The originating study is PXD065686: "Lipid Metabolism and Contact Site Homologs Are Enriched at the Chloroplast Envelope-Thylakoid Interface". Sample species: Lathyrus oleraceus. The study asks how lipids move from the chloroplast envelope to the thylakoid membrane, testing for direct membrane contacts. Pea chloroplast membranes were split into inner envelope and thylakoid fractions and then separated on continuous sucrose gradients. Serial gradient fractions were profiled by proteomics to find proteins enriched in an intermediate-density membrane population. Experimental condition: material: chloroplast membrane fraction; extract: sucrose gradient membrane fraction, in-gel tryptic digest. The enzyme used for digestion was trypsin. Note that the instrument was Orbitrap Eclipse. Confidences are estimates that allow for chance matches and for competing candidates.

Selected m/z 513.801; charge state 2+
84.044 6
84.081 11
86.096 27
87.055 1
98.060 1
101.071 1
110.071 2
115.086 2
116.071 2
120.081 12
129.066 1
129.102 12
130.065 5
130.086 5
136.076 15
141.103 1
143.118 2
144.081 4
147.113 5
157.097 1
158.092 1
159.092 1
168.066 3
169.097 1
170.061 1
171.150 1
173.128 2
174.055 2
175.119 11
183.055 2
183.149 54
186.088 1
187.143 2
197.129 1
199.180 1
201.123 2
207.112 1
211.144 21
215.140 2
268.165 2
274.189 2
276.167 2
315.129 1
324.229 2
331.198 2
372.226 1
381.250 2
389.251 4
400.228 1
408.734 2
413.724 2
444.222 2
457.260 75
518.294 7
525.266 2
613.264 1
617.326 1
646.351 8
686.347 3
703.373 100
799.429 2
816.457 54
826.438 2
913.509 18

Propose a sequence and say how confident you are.
LPIGQELTR
Est. probability: 99%

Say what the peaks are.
{"y1": 175.119, "y2": 276.167, "y3": 389.251, "y4": 518.294, "y5": 646.351, "y6": 703.373, "y7": 816.457, "y7(2+)": 408.734, "y8": 913.509, "y8(2+)": 457.260, "b2": 211.144, "b3": 324.229, "b4": 381.250, "y1-NH3": 158.092, "y3-NH3": 372.226, "y6-NH3": 686.347, "y7-NH3": 799.429, "a2": 183.149, "internal GQ": 186.088, "internal LT-CO": 187.143, "internal LT-H2O": 197.129, "internal LT": 215.140, "internal PIG": 268.165, "internal GQE": 315.129, "internal PIGQE": 525.266, "Imm-E-H2O": 84.044, "Imm-L/I": 86.096, "Imm-Q": 101.071}

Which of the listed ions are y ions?
y1, y2, y3, y4, y5, y6, y7 and y8.

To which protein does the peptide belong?
Cell division protein FtsZ 2-1 (KIW84_031335, A0A9D4XV18, Pisum sativum), residues 230 to 238.